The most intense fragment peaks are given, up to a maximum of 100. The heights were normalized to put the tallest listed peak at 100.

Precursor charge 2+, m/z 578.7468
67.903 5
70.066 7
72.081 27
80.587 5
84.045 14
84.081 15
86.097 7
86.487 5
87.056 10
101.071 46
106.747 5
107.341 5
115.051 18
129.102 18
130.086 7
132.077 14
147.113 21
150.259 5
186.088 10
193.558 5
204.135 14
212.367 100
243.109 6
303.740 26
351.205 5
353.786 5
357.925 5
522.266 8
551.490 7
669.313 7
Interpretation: GGQGGMM(ox)GNFGK 75%; alternatively GGQGGM(ox)MGNFGK 20%
These differ only in where the modification sits.
Identified fragments, taking the likeliest candidate:
m/z 101.071: imm(Q)
m/z 147.113: y1
m/z 115.051: b2
m/z 129.102: y1-H2O
m/z 84.081: imm(K-NH3)
m/z 204.135: y2
m/z 84.045: imm(Q-NH3)
m/z 87.056: a2
m/z 522.266: y5
m/z 130.086: y1-NH3
m/z 669.313: y6
m/z 243.109: b3
m/z 351.205: y3

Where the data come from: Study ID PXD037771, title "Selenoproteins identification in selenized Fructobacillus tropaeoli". The analysed material came from Fructobacillus tropaeoli. Proteins were subjected to digestion with trypsin. For these measurements the instrument was Q Exactive HF and fragmentation was done by HCD.